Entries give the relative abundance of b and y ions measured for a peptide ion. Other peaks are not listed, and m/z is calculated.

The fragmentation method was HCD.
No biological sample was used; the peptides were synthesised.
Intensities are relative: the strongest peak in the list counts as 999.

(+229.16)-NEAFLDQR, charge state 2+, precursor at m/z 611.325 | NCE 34
-----
175.119;60 y1
303.178;999 y2
344.213;50 b1
473.256;80 b2
544.293;90 b3
678.357;10 y5
691.361;120 b4
749.394;30 y6
804.445;50 b5
878.437;10 y7
919.472;440 b6
1047.531;20 b7
-----

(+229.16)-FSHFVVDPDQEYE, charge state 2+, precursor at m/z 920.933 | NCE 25
-----
148.060;20 y1
311.124;90 y2
377.239;10 b1
464.271;20 b2
473.771;20 b6²⁺
531.284;90 b7²⁺
568.225;50 y4
579.811;20 b8²⁺
601.330;50 b3
637.324;110 b9²⁺
701.354;230 b10²⁺
748.398;100 b4
765.875;999 b11²⁺
780.305;440 y6
847.407;400 b12²⁺
895.332;170 y7
946.535;330 b6
994.400;30 y8
1061.562;619 b7
1093.468;20 y9
1158.615;10 b8
1273.641;60 b9
1401.700;20 b10
1530.743;10 b11
-----

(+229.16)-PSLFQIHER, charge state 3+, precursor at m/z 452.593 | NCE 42
-----
175.119;509 y1
221.114;200 y3²⁺
277.656;10 y4²⁺
304.162;220 y2
327.223;10 b1
414.255;999 b2
441.220;390 y3
527.339;649 b3
554.305;200 y4
674.407;150 b4
682.363;80 y5
802.466;40 b5
829.432;30 y6
-----

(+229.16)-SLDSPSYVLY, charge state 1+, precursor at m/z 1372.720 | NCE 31
-----
317.202;110 b1
430.286;110 b2
545.313;999 b3
632.345;440 b4
729.398;40 b5
816.430;320 b6
979.493;729 b7
1078.562;759 b8
1191.646;360 b9
-----

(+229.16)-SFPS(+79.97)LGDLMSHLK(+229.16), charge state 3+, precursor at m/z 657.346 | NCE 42
-----
313.713;340 y3²⁺
317.202;230 b1
357.229;170 y4²⁺
376.276;929 y1
422.749;30 y5²⁺
464.271;599 b2
479.291;60 y6²⁺
489.360;999 y2
536.805;30 y7²⁺
626.419;260 y3
713.451;400 y4
844.491;130 y5
1013.454;50 b7
-----

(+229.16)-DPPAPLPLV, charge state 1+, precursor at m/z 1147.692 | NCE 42
-----
231.170;70 y2
328.223;220 y3
345.197;999 b1
441.307;20 y4
442.250;370 b2
538.360;10 y5
539.303;80 b3
610.340;160 b4
707.393;20 b5
803.503;20 y8
820.477;10 b6
-----

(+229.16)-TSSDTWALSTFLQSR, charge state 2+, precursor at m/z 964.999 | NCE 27
-----
175.119;140 y1
262.151;70 y2
331.218;250 b1
390.210;80 y3
418.250;120 b2
503.294;70 y4
505.282;70 b3
620.309;999 b4
650.362;70 y5
721.357;160 b5
751.410;70 y6
838.442;230 y7
907.436;170 b6
951.526;160 y8
978.473;190 b7
1022.563;160 y9
1178.589;50 b9
1208.642;60 y10
1309.690;310 y11
1511.749;30 y13
1598.781;40 y14
-----

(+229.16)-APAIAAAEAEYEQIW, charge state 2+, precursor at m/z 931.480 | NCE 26
-----
205.097;189 y1
301.207;189 b1
318.181;378 y2
446.240;108 y3
469.297;81 b3
575.282;27 y4
582.381;297 b4
653.418;270 b5
724.456;351 b6
738.346;27 y5
795.493;486 b7
924.535;648 b8
995.572;513 b9
1124.615;999 b10
1287.678;216 b11
1416.721;162 b12
1544.779;81 b13
-----

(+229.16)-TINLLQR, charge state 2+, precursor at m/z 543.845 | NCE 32
-----
175.119;849 y1
303.178;80 y2
331.218;240 b1
416.262;60 y3
444.302;160 b2
529.346;90 y4
558.345;579 b3
671.429;999 b4
756.473;310 y6
784.513;829 b5
912.572;470 b6
-----